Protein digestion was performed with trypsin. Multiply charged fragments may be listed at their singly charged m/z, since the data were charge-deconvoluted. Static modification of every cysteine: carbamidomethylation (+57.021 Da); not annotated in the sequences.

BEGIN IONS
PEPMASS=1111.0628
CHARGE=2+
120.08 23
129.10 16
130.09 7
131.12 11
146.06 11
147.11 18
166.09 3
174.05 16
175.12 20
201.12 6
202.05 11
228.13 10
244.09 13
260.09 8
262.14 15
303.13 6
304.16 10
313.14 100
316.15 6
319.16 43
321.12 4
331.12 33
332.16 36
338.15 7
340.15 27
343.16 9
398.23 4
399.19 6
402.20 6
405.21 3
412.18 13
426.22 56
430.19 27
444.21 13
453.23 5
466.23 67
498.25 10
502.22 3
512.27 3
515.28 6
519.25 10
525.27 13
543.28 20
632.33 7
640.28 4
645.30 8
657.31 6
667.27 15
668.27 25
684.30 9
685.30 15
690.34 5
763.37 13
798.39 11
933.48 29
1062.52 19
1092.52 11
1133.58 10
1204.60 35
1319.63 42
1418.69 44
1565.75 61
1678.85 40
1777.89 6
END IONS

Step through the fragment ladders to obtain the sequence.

The precursor's neutral mass is 2220.111 Da, given m/z 1111.0628 and charge 2+.

Start at 19.018 (water plus a proton) and follow the y series from the C-terminus:
y1 175.12: +156.10 = R
y2 304.16: +129.04 = E
y3 405.21: +101.05 = T
y4 519.25: +114.04 = N
y5 632.33: +113.08 = L/I
y6 763.37: +131.04 = M
y8 933.48: +170.11 = a gap consistent with A + V, or G + L/I
y9 1062.52: +129.04 = E
y11 1204.60: +142.08 = perhaps A + A
y12 1319.63: +115.03 = D
y13 1418.69: +99.06 = V
y14 1565.75: +147.06 = F
y15 1678.85: +113.10 = L/I
Going from the last y ion to the whole peptide (MH+): 542.27 = unidentified residues

Beginning at a proton (1.007), read the b ions from the N-terminus:
b2 201.12: +200.11 = a gap consistent with L/I + S, or T + V
b3 316.15: +115.03 = D
b 444.21: +128.06 = a gap consistent with Q, or A + G
b 543.28: +99.07 = V

What the steps support is (200.11 Da)D(128.06 Da)VLFVD(142.08 Da)E(170.11 Da)MLNTER; they leave the rest open. L stands for leucine or isoleucine, which have the same mass.

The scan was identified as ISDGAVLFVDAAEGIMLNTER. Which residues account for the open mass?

IS weighs 200.116, for the gap of 200.11.
GA weighs 128.059, for the gap of 128.06.
AA weighs 142.074, for the gap of 142.08.
GI weighs 170.106, for the gap of 170.11.
Total: 2220.110 Da calculated, 2220.111 Da from the precursor.

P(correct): 99%
Peaks accounted for: [(175.12, "y1 +R"), (304.16, "y2 +E"), (405.21, "y3 +T"), (519.25, "y4 +N"), (632.33, "y5 +L"), (763.37, "y6 +M"), (933.48, "y8 +GI"), (1062.52, "y9 +E"), (1204.60, "y11 +AA"), (1319.63, "y12 +D"), (1418.69, "y13 +V"), (1565.75, "y14 +F"), (1678.85, "y15 +L"), (201.12, "b2 +IS"), (316.15, "b3 +D"), (444.21, "b5 +GA"), (543.28, "b6 +V"), (502.22, "y4-17"), (525.27, "b6-18"), (515.28, "a6"), (228.13, "internal GAV"), (244.09, "internal DGA"), (260.09, "internal SDG"), (331.12, "internal SDGA"), (343.16, "internal DGAV"), (120.08, "Imm-F")]